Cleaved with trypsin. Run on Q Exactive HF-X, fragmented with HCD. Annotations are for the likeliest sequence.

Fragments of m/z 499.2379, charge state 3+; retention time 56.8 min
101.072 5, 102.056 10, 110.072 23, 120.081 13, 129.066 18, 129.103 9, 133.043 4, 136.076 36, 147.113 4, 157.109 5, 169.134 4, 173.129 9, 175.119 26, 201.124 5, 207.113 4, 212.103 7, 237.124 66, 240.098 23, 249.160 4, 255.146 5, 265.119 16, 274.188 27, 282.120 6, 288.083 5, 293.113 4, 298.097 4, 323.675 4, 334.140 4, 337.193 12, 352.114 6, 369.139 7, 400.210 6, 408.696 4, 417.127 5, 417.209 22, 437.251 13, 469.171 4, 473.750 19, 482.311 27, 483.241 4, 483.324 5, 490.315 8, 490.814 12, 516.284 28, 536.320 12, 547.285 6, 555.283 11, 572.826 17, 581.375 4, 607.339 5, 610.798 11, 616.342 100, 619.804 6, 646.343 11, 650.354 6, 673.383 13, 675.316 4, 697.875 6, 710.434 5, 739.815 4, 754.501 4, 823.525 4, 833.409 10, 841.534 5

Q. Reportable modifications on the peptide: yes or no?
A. Yes. On the peptide: carbamidomethylation on C6.

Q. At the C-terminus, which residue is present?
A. It is arginine (R).

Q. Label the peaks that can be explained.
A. 175.12: y1, 274.19: y2, 437.25: y3, 536.32: y4, 673.38: y5, 337.19: y5++, 833.41: y6, 417.21: y6++, 473.75: y7++, 555.28: y8++, 619.80: y9++, 157.11: y1-H2O, 408.70: y6-NH3++, 610.80: y9-H2O++, 675.32: y10-NH3++, 240.10: b2-H2O, 369.14: b3-H2O, 102.06: a1, 101.07: imm Q, 110.07: imm H, 133.04: imm C(cam), 136.08: imm Y

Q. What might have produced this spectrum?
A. EQEYLC[Carbamidomethyl]HVYVR
Match confidence: very strong
Lower-ranked matches: n/a

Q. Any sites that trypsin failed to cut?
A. There are none.

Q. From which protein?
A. Synaptobrevin homolog YKT6 (Ykt6, Q9CQW1), residues 61 to 71.

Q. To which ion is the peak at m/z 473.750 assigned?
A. For m/z 473.750, the assignment is y7++: the last 7 residues (LCHVYVR), charge 2+.